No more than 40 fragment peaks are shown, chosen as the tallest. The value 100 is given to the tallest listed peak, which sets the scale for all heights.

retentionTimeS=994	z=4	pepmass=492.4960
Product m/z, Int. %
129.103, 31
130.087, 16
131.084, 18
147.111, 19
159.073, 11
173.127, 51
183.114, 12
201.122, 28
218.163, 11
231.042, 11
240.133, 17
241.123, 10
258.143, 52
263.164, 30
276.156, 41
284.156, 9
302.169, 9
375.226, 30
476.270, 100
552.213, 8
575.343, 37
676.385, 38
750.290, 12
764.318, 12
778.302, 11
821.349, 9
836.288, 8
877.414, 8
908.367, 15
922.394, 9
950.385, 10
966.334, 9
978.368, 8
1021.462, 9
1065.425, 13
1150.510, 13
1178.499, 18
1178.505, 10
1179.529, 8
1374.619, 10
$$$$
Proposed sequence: ISAAC[+305.0682]RDGVLTVTVEK
Estimated probability: 0.80
Fragment assignments:
ion	m/z
y1-H2O	129.103
y1-NH3	130.087
y1	147.111
a2	173.127
b2-H2O	183.114
b2	201.122
y2-H2O	258.143
y2	276.156
int(TVT)	302.169
y3	375.226
y4	476.270
y5	575.343
y6	676.385
b9	1178.499
b11-H2O	1374.619

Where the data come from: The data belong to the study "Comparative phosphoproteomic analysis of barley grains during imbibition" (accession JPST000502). Experimental condition: organism: Hordeum vulgare; strain: Golden Promise; material: embryo; extract: phosphopeptide enrichment (HAMMOC, titania). Digested with trypsin. Mass spectrometer used: TripleTOF 5600.